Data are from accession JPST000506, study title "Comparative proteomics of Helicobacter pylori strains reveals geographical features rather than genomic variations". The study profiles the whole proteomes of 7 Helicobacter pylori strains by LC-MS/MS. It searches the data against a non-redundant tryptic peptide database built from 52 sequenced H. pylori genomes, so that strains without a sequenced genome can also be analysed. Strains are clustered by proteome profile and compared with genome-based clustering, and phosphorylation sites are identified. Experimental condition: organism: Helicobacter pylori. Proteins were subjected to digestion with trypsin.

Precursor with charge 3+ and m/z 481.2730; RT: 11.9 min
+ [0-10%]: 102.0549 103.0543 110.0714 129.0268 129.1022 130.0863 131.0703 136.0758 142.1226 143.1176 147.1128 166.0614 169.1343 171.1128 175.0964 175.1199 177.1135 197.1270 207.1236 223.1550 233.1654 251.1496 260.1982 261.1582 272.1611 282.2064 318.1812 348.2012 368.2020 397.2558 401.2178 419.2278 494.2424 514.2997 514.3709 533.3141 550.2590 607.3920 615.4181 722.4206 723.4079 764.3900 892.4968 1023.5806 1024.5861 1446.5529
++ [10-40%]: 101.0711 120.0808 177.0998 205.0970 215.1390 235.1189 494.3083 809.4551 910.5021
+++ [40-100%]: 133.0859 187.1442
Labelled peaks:
m/z 187.1442: a2+
m/z 120.0808: Imm-F
m/z 494.3083: y4+
m/z 177.0998: int GF-CO
m/z 235.1189: int PH
m/z 215.1390: b2+
m/z 205.0970: int GF
m/z 910.5021: y8+
m/z 809.4551: y7+
m/z 129.1022: y1-H2O+
m/z 143.1176: int LG-CO
m/z 147.1128: y1+
m/z 607.3920: y5+
m/z 397.2558: y3+
m/z 272.1611: b3+
m/z 251.1496: int HL
m/z 318.1812: int LGF
m/z 260.1982: y2+
m/z 722.4206: y6+
m/z 110.0714: Imm-H
m/z 207.1236: int PH-CO
m/z 348.2012: int LPH
m/z 130.0863: y1-NH3+
m/z 419.2278: b4+
m/z 401.2178: b4-H2O+
m/z 233.1654: int FL-CO
m/z 1024.5861: y9+ isotope
m/z 1023.5806: y9+
m/z 197.1270: b2-H2O+
m/z 514.2997: b5-H2O+
m/z 223.1550: int HL-CO
m/z 171.1128: int LG
m/z 261.1582: int FL
m/z 892.4968: y8-H2O+
Best hit: TLGFLTSDLPHLK
Confidence: very high
Next best: -
Error: -0.3 ppm
Backbone bonds with an ion: 11 of 12